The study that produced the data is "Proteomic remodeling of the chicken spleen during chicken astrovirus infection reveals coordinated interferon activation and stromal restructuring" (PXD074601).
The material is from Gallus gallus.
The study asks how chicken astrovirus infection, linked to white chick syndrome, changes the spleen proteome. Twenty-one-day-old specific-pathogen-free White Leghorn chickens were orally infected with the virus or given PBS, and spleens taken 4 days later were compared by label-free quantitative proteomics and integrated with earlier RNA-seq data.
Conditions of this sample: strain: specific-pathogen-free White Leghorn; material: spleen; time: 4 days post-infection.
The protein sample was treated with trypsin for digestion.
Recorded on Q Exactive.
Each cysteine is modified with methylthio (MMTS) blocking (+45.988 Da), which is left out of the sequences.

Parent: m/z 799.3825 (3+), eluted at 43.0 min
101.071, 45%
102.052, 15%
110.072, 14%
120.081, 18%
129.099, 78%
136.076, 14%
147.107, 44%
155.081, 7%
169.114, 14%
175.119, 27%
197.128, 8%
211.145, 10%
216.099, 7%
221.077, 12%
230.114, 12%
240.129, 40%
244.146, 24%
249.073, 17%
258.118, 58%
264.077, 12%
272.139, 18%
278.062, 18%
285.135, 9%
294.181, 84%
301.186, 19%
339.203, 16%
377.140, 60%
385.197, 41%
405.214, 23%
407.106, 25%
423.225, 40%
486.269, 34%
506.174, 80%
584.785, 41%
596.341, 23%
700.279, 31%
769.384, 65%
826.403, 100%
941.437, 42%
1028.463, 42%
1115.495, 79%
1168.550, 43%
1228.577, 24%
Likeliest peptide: KEPLQGQSGNELSSN(deam)GPGEGQGPK (fairly confident, 90%)
Precursor error: +0.2 ppm
Matched intensity: 43%
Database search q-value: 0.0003
Measured neutral mass: 2395.126 Da
Order taken from the database: K1-Q5, G6-E11, P17-E19, G20-Q21, G22-K24
Fragment assignments:
301.186: y3
486.269: y5
769.384: y8
385.197: y8(2+)
826.403: y9
941.437: y10
1028.463: y11
1115.495: y12
1228.577: y13
596.341: b5
1168.550: b11
584.785: b11(2+)
339.203: int(PLQ)
101.071: imm(Q)